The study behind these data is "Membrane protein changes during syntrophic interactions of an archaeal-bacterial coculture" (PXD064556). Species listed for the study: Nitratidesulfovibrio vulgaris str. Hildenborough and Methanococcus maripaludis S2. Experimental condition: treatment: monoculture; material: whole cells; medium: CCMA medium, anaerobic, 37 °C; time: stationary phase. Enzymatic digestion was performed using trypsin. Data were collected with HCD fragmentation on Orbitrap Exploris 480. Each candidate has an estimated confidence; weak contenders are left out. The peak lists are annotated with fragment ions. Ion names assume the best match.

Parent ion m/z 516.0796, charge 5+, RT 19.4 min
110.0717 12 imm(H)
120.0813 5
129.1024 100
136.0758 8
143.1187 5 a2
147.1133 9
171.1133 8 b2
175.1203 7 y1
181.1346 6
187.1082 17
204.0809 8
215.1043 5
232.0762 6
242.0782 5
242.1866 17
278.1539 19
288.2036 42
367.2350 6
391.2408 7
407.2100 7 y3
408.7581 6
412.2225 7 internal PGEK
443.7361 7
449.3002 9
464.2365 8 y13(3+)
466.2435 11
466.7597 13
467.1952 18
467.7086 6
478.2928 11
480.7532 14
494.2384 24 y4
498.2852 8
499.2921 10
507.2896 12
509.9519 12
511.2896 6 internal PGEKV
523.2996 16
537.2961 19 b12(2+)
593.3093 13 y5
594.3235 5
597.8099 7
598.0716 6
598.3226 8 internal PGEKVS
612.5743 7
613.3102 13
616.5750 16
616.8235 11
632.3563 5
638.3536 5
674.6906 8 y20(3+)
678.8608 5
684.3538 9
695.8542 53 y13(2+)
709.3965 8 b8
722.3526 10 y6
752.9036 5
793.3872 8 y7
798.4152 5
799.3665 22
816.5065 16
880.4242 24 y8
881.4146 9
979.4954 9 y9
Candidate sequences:
1) IGQGAKPGIGGHLPGEKVSAEVSMTR - 0.99
PTMs: none
Monoisotopic mass: 2575.3541 Da
Error: +2.9 ppm
Explained intensity: 30%
Protein match: Archaeal glutamate synthase [NADPH] (gltB, Q6M137)
Precursor neutral mass: 2575.362 Da